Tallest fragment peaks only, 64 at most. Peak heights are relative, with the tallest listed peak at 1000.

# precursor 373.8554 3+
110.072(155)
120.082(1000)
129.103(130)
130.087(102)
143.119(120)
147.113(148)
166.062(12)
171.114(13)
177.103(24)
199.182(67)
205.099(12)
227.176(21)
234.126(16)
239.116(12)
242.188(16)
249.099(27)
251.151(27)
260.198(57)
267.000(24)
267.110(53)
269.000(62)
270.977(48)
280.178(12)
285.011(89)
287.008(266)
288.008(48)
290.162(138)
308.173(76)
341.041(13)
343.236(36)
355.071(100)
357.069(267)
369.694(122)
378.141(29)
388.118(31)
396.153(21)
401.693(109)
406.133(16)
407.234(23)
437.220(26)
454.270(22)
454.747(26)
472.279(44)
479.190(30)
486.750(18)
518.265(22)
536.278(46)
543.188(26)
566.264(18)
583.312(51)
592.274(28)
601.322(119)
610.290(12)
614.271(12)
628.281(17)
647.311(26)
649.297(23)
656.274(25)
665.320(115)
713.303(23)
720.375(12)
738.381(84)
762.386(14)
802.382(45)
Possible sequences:
  FGIHEEM(+15.99)LK (firm, 99%)
Chemical formula: C50H78N12O15S
Monoisotopic mass: 1118.5430 Da
Precursor mass error: +1.2 ppm
Intensity explained: 65%
Backbone bonds with an ion: 8 of 8
Ion assignments:
  110.072 immonium H
  120.082 immonium F
  129.103 y1-H2O
  130.087 y1-NH3
  143.119 int. GI-CO
  147.113 y1
  171.114 int. GI
  177.103 a2
  205.099 b2
  239.116 int. HE-CO
  242.188 y2-H2O
  249.099 int. HE-H2O
  251.151 int. IH
  260.198 y2
  267.110 int. HE
  308.173 int. GIH
  343.236 y3-CH4SO
  369.694 y6-CH4SO++
  378.141 int. HEE-H2O
  396.153 int. HEE
  401.693 y6++
  407.234 y3
  454.747 y8-CH4SO++
  472.279 y4-CH4SO
  486.750 y8++
  518.265 y4-H2O
  536.278 y4
  543.188 int. HEEM(+15.99)
  601.322 y5-CH4SO
  647.311 y5-H2O
  665.320 y5
  738.381 y6-CH4SO
  802.382 y6

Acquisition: Species of origin: Homo sapiens. Peptides were fragmented with HCD.